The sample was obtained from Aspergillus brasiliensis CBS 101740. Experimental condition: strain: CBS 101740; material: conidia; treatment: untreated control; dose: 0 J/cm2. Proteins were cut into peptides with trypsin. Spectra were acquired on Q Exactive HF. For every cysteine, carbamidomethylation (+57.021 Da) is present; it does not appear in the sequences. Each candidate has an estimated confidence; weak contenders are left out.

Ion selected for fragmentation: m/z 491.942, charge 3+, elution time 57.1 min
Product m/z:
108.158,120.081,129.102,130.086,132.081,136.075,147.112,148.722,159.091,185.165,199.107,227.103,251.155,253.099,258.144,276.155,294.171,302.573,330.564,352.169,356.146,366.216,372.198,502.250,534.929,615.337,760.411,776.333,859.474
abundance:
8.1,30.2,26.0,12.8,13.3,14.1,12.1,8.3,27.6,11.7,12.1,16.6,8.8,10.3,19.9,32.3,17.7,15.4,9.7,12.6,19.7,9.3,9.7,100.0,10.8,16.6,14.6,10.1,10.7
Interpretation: WKFGIQVIPEEK
Confidence in the match: fairly confident, 90%
PTMs: none
Molecular formula: C71H108N16O18
Share of listed intensity explained: 69%
Cleavages seen: 5 of 11
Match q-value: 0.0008
Fragment assignments: 120.081 immonium F, 129.102 y1-H2O, 130.086 y1-NH3, 147.112 y1, 159.091 immonium W, 199.107 internal PE-CO, 227.103 internal PE, 258.144 y2-H2O, 276.155 y2, 356.146 internal PEE, 372.198 b6-NH3^2+, 502.250 y4, 615.337 y5, 760.411 b6, 859.474 b7